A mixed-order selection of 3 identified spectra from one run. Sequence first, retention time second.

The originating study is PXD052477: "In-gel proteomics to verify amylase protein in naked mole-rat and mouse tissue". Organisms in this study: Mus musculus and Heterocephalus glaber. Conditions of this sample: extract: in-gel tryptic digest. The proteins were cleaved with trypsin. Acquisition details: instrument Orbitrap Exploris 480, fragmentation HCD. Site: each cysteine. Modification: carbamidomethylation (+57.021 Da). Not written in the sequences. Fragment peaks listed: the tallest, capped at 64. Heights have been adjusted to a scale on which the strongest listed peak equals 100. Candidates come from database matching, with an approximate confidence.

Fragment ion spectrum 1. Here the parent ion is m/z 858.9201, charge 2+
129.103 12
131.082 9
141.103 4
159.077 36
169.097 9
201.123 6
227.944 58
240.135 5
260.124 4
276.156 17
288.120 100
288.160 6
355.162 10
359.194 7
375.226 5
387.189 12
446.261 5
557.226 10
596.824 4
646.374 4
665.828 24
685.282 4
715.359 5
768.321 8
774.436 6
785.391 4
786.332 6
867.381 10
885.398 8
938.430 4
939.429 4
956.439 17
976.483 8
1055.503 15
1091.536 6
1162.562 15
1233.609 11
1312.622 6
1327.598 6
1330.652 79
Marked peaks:
288.120  b3
1330.652  y13
159.077  b2
665.828  y13²⁺
276.156  y2
1162.562  y11
387.189  b4
1233.609  y12
355.162  internal-PAAN[+0.9840]
169.097  internal-PA
131.082  a2
976.483  y9
359.194  a4
1091.536  y10
201.123  internal-TV
774.436  y7
240.135  internal-PAA
446.261  y4
375.226  y3
715.359  y14²⁺
646.374  y6
260.124  a3
785.391  b16²⁺
141.103  internal-PA-CO
Top hit: SAEVPAAN[+0.9840]SDQTVAVKE
Estimated confidence: confident
tR = 27.7 min

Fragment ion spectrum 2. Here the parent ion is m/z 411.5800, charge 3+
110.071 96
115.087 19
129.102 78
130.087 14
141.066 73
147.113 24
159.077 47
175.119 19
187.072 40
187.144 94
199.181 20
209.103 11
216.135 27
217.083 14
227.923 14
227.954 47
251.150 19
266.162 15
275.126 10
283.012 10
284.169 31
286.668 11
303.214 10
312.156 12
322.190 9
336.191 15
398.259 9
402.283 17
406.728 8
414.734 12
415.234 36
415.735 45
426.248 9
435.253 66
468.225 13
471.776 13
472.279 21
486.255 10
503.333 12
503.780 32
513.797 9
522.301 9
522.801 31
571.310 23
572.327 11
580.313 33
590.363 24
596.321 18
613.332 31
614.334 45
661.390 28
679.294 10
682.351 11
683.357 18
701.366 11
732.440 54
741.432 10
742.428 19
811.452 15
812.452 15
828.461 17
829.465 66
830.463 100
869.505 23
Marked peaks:
110.071  immonium H
435.253  y8²⁺
732.440  y7
503.780  y9²⁺
661.390  y6
590.363  y5
869.505  y8
199.181  a2
175.119  y1
251.150  b4²⁺
402.283  y3
336.191  y9³⁺
503.333  y4
286.668  b5²⁺
572.327  b5
303.214  y2
426.248  y8-H2O²⁺
322.190  b6²⁺
Top hit: LLHHAASTVKR
Estimated confidence: confident
tR = 13.7 min

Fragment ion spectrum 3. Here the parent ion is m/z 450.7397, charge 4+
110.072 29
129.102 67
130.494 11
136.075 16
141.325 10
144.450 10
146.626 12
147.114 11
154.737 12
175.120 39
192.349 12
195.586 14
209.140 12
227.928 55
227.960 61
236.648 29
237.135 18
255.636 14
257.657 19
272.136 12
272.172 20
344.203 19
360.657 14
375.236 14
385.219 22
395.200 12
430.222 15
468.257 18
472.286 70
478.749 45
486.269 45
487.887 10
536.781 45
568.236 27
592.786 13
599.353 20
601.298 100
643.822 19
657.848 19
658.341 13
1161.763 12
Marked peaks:
601.298  y10²⁺
486.269  b4
536.781  y9²⁺
175.120  y1
385.219  b3
272.172  y2
599.353  b5
643.822  b11²⁺
657.848  y11²⁺
257.657  y4²⁺
468.257  b4-H2O
592.786  y10-NH3²⁺
272.136  b2
Top hit: RDITLEASREN[+0.9840]NKPR
Estimated confidence: probable
tR = 17.0 min